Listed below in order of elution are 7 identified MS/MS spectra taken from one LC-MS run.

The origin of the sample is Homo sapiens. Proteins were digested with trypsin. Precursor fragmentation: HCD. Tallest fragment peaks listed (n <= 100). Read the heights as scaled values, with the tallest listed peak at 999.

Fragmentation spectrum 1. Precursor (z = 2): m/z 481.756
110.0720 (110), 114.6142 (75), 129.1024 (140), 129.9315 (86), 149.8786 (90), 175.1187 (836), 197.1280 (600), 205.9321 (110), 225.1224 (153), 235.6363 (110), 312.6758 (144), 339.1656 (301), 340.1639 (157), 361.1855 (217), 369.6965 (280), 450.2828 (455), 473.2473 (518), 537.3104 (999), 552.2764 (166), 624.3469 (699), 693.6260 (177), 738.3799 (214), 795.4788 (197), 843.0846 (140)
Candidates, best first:
1. [Gln->pyro-Glu]-QLNSSFKR | 0.99
What each peak is:
- 175.1187: y1
- 197.1280: a2
- 225.1224: b2
- 312.6758: y5++
- 339.1656: b3
- 361.1855: y6-NH3++
- 369.6965: y6++
- 450.2828: y3
- 473.2473: prec-NH3++
- 537.3104: y4
- 624.3469: y5
- 738.3799: y6

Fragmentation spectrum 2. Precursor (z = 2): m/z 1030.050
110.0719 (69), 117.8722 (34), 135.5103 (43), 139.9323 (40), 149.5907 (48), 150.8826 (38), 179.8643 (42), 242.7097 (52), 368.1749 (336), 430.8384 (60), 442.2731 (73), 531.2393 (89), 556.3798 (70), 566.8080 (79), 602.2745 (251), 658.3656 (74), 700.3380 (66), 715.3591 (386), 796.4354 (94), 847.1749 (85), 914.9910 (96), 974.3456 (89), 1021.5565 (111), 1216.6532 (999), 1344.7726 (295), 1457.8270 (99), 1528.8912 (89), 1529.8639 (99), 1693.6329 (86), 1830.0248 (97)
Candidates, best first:
1. VMHYALKPVHSPWAGPIR | 0.90
What each peak is:
- 110.0719: H immonium
- 368.1749: b3
- 442.2731: y4
- 531.2393: b4
- 602.2745: b5
- 715.3591: b6
- 796.4354: y7
- 914.9910: y16++
- 1021.5565: prec-NH3++
- 1216.6532: y11
- 1344.7726: y12
- 1457.8270: y13
- 1528.8912: y14

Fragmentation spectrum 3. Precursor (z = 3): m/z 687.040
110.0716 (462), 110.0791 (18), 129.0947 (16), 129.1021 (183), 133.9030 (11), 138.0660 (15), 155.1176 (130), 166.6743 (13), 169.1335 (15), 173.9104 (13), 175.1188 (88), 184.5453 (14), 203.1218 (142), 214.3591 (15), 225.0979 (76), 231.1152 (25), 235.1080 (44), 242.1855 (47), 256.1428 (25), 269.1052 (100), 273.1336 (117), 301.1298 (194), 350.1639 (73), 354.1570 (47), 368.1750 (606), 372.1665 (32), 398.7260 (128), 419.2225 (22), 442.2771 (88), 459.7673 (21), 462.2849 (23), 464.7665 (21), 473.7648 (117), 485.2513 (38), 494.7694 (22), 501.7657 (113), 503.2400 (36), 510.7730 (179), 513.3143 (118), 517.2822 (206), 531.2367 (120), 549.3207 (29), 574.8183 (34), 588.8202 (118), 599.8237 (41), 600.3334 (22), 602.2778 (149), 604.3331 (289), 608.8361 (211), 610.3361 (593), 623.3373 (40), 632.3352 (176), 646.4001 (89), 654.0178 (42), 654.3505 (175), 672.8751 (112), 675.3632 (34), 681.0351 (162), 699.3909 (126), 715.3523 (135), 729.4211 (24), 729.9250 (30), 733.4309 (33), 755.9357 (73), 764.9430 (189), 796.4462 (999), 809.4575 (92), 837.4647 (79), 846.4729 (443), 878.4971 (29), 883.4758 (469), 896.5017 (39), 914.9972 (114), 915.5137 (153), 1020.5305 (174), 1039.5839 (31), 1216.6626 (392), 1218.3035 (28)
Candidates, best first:
1. VMHYALKPVHSPWAGPIR | 0.99
What each peak is:
- 110.0716: H immonium
- 175.1188: y1
- 203.1218: a2
- 225.0979: internal HS
- 231.1152: b2
- 235.1080: internal YA
- 242.1855: internal LK
- 269.1052: internal MH
- 273.1336: internal HY-CO
- 301.1298: internal HY
- 350.1639: b3-H2O
- 368.1750: b3
- 372.1665: internal HYA
- 398.7260: y7++
- 442.2771: y4
- 462.2849: internal KPVH
- 485.2513: internal HYAL
- 501.7657: y9-H2O++
- 503.2400: a4
- 510.7730: y9++
- 513.3143: y5
- 531.2367: b4
- 588.8202: b10++
- 599.8237: y11-H2O++
- 602.2778: b5
- 608.8361: y11++
- 610.3361: y16+++
- 623.3373: b11-H2O++
- 632.3352: b11++
- 654.0178: y17+++
- 672.8751: y12++
- 681.0351: prec-H2O+++
- 699.3909: y6
- 715.3523: b6
- 729.4211: y13++
- 729.9250: y13++ isotope
- 755.9357: y14-H2O++
- 764.9430: y14++
- 796.4462: y7
- 837.4647: y15-H2O++
- 846.4729: y15++
- 883.4758: y8
- 914.9972: y16++
- 1020.5305: y9
- 1039.5839: b9
- 1216.6626: y11

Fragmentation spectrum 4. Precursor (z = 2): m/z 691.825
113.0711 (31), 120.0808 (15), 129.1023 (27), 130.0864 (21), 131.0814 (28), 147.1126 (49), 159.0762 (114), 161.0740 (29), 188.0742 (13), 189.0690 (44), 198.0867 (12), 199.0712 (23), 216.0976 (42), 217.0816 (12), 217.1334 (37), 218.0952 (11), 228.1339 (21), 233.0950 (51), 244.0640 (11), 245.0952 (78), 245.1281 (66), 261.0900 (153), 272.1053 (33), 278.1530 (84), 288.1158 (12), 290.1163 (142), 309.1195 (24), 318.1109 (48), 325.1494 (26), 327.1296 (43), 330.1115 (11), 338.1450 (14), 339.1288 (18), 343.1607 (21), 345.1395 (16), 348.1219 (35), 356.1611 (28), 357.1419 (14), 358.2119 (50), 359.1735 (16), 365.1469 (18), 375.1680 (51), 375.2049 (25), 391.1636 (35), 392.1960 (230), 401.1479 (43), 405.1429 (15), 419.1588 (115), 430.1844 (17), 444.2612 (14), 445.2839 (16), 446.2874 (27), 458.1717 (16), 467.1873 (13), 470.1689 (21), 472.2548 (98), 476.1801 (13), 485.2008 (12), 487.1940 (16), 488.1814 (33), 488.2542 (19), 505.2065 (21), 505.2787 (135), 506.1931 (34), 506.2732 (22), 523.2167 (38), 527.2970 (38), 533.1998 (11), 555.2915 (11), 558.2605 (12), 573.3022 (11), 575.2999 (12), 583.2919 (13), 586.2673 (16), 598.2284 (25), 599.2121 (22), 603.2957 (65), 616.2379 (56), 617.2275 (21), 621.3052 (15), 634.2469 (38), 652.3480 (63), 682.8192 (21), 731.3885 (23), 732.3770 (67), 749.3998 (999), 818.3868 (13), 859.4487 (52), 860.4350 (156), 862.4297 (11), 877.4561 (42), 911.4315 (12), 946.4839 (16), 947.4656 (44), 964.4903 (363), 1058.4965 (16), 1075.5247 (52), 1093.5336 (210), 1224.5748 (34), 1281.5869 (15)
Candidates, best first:
1. TGMESQPFLNMK | 0.99
What each peak is:
- 120.0808: F immonium
- 129.1023: y1-H2O
- 130.0864: y1-NH3
- 131.0814: a2
- 147.1126: y1
- 159.0762: b2
- 161.0740: internal GM-CO
- 189.0690: internal GM
- 198.0867: internal SQ-H2O
- 199.0712: internal ES-H2O
- 216.0976: internal SQ
- 217.0816: internal ES
- 217.1334: internal PF-CO
- 228.1339: internal LN
- 233.0950: internal ME-CO
- 245.1281: internal PF
- 261.0900: internal ME
- 272.1053: b3-H2O
- 278.1530: y2
- 290.1163: b3
- 318.1109: internal GME
- 327.1296: internal ESQ-H2O
- 330.1115: internal MES-H2O
- 345.1395: internal ESQ
- 348.1219: internal MES
- 358.2119: internal PFL
- 359.1735: internal LNM
- 375.1680: y3-NH3
- 375.2049: y6++
- 391.1636: a4
- 392.1960: y3
- 401.1479: b4-H2O
- 405.1429: internal GMES
- 419.1588: b4
- 472.2548: internal PFLN
- 476.1801: internal MESQ
- 488.1814: b5-H2O
- 488.2542: y4-NH3
- 505.2787: y4
- 506.1931: b5
- 603.2957: internal PFLNM
- 616.2379: b6-H2O
- 617.2275: b6-NH3
- 634.2469: b6
- 652.3480: y5
- 682.8192: prec-H2O++
- 732.3770: y6-NH3
- 749.3998: y6
- 860.4350: y7-NH3
- 877.4561: y7
- 946.4839: y8-H2O
- 947.4656: y8-NH3
- 964.4903: y8
- 1075.5247: y9-H2O
- 1093.5336: y9
- 1224.5748: y10
- 1281.5869: y11

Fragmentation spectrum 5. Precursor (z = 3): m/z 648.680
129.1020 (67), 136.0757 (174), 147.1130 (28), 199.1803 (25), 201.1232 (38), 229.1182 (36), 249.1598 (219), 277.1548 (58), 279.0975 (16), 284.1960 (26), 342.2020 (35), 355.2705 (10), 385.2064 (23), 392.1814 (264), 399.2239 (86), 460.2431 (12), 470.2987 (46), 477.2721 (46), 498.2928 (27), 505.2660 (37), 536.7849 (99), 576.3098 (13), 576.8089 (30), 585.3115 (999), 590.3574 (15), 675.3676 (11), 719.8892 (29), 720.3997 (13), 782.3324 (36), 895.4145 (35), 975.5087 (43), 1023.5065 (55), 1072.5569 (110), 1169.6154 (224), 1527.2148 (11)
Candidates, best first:
1. LYDILGVPPGASENELKK via the M+1 peak | 0.90
What each peak is:
- 129.1020: y1-H2O
- 136.0757: Y immonium
- 147.1130: y1
- 201.1232: internal DI-CO
- 229.1182: internal DI
- 249.1598: a2
- 277.1548: b2
- 279.0975: internal YD
- 284.1960: internal ILG
- 342.2020: internal DIL
- 392.1814: b3
- 399.2239: internal DILG
- 477.2721: a4
- 505.2660: b4
- 536.7849: y10++
- 576.3098: y11-H2O++
- 576.8089: y11-H2O++ isotope
- 585.3115: y11++
- 675.3676: b6
- 975.5087: y9
- 1072.5569: y10
- 1169.6154: y11

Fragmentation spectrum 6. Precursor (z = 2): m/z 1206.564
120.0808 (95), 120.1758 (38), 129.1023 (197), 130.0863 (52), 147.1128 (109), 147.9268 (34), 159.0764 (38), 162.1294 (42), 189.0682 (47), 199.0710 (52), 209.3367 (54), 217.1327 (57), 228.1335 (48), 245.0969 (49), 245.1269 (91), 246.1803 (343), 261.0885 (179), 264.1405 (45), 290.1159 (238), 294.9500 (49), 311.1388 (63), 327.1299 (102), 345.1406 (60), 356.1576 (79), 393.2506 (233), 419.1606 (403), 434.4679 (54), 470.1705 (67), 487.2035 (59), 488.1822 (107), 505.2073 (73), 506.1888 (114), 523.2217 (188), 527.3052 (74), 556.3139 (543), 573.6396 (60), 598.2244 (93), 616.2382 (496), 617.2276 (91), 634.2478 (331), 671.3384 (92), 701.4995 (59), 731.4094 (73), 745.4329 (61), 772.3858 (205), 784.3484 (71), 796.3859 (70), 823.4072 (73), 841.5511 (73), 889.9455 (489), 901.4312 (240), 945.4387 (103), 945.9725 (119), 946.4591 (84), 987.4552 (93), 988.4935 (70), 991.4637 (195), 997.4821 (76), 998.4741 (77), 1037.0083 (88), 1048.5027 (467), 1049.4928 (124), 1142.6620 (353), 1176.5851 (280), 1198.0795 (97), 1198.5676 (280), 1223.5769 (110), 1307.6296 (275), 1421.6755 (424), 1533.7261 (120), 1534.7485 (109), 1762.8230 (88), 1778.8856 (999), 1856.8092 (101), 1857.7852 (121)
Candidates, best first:
1. TGMESQPFLNMKFETDYFVK | 0.99
What each peak is:
- 120.0808: F immonium
- 129.1023: y1-H2O
- 130.0863: y1-NH3
- 147.1128: y1
- 159.0764: b2
- 189.0682: internal GM
- 217.1327: internal PF-CO
- 228.1335: internal LN
- 245.1269: internal PF
- 246.1803: y2
- 261.0885: internal ME
- 290.1159: b3
- 311.1388: internal YF
- 327.1299: internal ESQ-H2O
- 345.1406: internal ESQ
- 393.2506: y3
- 419.1606: b4
- 488.1822: b5-H2O
- 506.1888: b5
- 556.3139: y4
- 616.2382: b6-H2O
- 617.2276: b6-NH3
- 634.2478: b6
- 671.3384: y5
- 772.3858: y6
- 889.9455: y14++
- 901.4312: y7
- 988.4935: y16-H2O++
- 991.4637: b9
- 997.4821: y16++
- 1048.5027: y8
- 1176.5851: y9
- 1307.6296: y10
- 1421.6755: y11
- 1534.7485: y12
- 1778.8856: y14
- 1856.8092: b16

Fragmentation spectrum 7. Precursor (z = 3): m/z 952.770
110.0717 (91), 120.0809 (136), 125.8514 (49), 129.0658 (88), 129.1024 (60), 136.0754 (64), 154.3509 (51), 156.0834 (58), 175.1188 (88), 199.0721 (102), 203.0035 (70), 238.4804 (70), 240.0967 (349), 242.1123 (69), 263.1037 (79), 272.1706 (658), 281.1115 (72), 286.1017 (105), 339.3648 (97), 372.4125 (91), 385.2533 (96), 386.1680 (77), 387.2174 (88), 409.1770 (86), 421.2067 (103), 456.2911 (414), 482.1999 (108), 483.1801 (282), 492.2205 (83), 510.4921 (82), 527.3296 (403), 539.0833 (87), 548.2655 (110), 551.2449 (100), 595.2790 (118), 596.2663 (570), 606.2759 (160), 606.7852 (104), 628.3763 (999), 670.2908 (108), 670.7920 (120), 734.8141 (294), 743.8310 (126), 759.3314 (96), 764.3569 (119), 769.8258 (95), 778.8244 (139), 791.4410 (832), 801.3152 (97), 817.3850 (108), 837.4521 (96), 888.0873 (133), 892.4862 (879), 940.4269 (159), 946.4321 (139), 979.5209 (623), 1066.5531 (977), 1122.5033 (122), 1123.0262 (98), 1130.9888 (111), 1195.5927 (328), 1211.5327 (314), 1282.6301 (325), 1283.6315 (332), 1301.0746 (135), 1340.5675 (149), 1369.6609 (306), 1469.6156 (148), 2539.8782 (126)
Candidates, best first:
1. QQENIYSHLDEESSESSTYTAALPR via the M+1 peak | 0.90
What each peak is:
- 110.0717: H immonium
- 136.0754: Y immonium
- 175.1188: y1
- 240.0967: b2-NH3
- 272.1706: y2
- 385.2533: y3
- 386.1680: b3
- 387.2174: y7-H2O++
- 456.2911: y4
- 482.1999: b4-H2O
- 483.1801: b4-NH3
- 492.2205: b8-NH3++
- 527.3296: y5
- 548.2655: b9-H2O++
- 595.2790: b5-H2O
- 596.2663: b5-NH3
- 606.2759: b10-NH3++
- 628.3763: y6
- 670.2908: b11-H2O++
- 670.7920: b11-NH3++
- 734.8141: b12-H2O++
- 743.8310: b12++
- 759.3314: b6-NH3
- 778.8244: b13-NH3++
- 791.4410: y7
- 892.4862: y8
- 946.4321: prec-H2O+++
- 979.5209: y9
- 1066.5531: y10
- 1195.5927: y11
- 1211.5327: b10-NH3
- 1282.6301: y12
- 1283.6315: y12 isotope
- 1340.5675: b11-NH3
- 1369.6609: y13
- 1469.6156: b12-NH3